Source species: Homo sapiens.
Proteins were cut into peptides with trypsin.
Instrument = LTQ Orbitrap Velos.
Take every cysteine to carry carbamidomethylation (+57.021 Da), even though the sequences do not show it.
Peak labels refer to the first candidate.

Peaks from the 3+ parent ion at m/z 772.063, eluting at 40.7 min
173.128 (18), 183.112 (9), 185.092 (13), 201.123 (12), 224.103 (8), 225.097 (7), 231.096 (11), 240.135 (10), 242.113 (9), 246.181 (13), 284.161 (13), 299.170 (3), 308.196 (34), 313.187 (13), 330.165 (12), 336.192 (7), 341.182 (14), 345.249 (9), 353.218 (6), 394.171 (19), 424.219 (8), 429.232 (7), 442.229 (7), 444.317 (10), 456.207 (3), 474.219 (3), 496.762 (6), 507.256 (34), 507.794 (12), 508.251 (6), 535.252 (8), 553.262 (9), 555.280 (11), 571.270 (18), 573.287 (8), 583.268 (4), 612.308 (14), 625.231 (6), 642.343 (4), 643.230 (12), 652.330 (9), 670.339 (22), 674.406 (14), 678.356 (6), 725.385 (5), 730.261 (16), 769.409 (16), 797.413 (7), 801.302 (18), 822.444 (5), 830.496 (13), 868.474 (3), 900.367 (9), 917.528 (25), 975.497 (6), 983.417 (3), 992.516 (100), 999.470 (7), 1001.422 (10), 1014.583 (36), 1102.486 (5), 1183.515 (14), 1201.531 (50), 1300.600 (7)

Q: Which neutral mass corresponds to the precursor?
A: 2313.167 Da, the result of (m/z minus 1.00728) times 3.

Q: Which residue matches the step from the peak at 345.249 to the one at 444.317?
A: Delta = 99.068; match: valine (V) (residue mass 99.068).

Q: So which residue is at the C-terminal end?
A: Residue: lysine (K).

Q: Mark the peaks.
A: 246.181 is y2, 345.249 is y3, 173.128 is y3^2, 444.317 is y4, 674.406 is y6, 830.496 is y8, 917.528 is y9, 1014.583 is y10, 507.794 is y10^2, 201.123 is b2, 797.413 is b8, 999.470 is b10, 1201.531 is b12, 1300.600 is b13, 183.112 is b2-18, 284.161 is b3-18, 678.356 is b7-18, 1183.515 is b12-18, 224.103 is PSG-18 internal, 242.113 is PSG internal, 330.165 is VTE internal, 341.182 is VPSG internal, 429.232 is VTEV internal, 442.229 is PSGVT internal, 571.270 is PSGVTE internal

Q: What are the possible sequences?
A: VTTVASHTSDSDVPSGVTEVVVK
Confidence: high, 99%
Alternatives: none close

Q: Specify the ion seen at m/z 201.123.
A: Assignment for m/z 201.123: b2, i.e. the first 2 residues (VT), charge 1+.

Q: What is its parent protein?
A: Clusterin (CLU, P10909), residues 386 to 408.

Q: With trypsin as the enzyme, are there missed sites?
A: None were missed.